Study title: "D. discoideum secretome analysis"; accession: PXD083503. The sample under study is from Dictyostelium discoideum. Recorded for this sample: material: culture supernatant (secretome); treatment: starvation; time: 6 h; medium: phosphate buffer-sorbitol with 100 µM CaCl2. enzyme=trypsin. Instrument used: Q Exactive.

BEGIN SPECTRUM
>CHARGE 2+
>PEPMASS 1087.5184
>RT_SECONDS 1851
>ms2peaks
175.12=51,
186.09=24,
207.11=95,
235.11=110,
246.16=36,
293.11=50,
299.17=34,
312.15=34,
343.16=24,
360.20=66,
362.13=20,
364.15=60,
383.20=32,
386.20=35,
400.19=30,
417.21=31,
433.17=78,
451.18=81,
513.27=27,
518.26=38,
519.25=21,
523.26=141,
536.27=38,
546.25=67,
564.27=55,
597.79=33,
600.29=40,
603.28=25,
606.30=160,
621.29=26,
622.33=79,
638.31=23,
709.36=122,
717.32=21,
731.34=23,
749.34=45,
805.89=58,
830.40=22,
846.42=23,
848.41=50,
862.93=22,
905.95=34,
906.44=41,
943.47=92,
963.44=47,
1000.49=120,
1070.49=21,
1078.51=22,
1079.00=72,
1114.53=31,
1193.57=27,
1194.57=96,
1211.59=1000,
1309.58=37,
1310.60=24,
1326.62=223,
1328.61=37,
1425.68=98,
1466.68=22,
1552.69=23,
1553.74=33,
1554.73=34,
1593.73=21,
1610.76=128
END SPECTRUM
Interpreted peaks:
- y1, 175.12
- y2, 246.16
- y3, 360.20
- y4, 523.26
- y5, 622.33
- y6, 709.36
- y7, 846.42
- y8, 943.47
- y9, 1000.49
- y10, 1114.53
- y11, 1211.59
- y11(2+), 606.30
- y12, 1326.62
- y13, 1425.68
- y14, 1553.74
- y15, 1610.76
- y15(2+), 805.89
- y17(2+), 905.95
- b2, 235.11
- b3, 364.15
- b4, 451.18
- b5, 564.27
- b6, 621.29
- b7, 749.34
- b8, 848.41
- b9, 963.44
- b13, 1328.61
- b15, 1552.69
- y11-18, 1193.57
- y11-17, 1194.57
- y11-17(2+), 597.79
- y12-17, 1309.58
- y15-17, 1593.73
- b4-18, 433.17
- b5-18, 546.25
- b6-18, 603.28
- b7-18, 731.34
- b8-18, 830.40
- b13-18, 1310.60
- a2, 207.11
- a5, 536.27
- p-18(2+), 1078.51
- p-17(2+), 1079.00
- int. GQ, 186.09
- int. YE, 293.11
- int. LGQ, 299.17
- int. VDP, 312.15
- int. SLGQ, 386.20
- int. GQVD, 400.19
- y17(2+) M+1, 906.44
- y14 M+1, 1554.73
Possible sequences:
  AYESLGQVDPNGPHSVYNAR 99%
Elemental formula: C94H140N28O32; Calculated monoisotopic mass: 2173.0188 Da; Share of listed intensity explained: 92%; Backbone bonds with an ion: 18 of 19; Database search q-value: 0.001; Protein: Probable GH family 25 lysozyme 2 (DDB_G0274181, Q86KC1); Position in protein: 49-68; Precursor neutral mass: 2173.022 Da; Order taken from the database: A1-Y2